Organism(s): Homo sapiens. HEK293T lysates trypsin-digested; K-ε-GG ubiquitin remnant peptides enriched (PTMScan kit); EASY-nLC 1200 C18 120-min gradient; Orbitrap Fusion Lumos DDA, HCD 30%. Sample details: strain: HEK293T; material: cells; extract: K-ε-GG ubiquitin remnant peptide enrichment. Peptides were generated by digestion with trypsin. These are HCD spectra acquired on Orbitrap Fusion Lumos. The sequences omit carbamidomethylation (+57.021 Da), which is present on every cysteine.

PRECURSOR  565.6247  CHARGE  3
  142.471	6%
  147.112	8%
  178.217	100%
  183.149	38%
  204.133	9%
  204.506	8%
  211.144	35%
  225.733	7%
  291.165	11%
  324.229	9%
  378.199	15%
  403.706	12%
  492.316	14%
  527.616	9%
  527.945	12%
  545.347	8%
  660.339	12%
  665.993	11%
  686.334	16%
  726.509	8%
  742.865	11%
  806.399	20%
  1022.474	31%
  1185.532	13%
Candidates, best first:
1) PLISVYSEK[GG]GESSGK	0.99
Chemical formula: C73H119N19O27
Theoretical neutral mass: 1693.8523 Da
Precursor error: -0.0 ppm
Intensity explained: 57%
Backbone bonds with an ion: 9 of 14
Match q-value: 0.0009
Source protein: Large ribosomal subunit protein uL4 (RPL4, P36578)
Residues: 6-20
Measured neutral mass: 1693.852 Da
Order not shown by the fragments: P1-L2, S4-V5, S7-E8, K9-E11
Fragment matches:
- 147.112: y1
- 183.149: a2
- 204.133: y2
- 211.144: b2
- 291.165: y3
- 324.229: b3
- 378.199: y4
- 403.706: y7++
- 492.316: b5-H2O
- 686.334: y12++
- 742.865: y13++
- 806.399: y7
- 1022.474: y9
- 1185.532: y10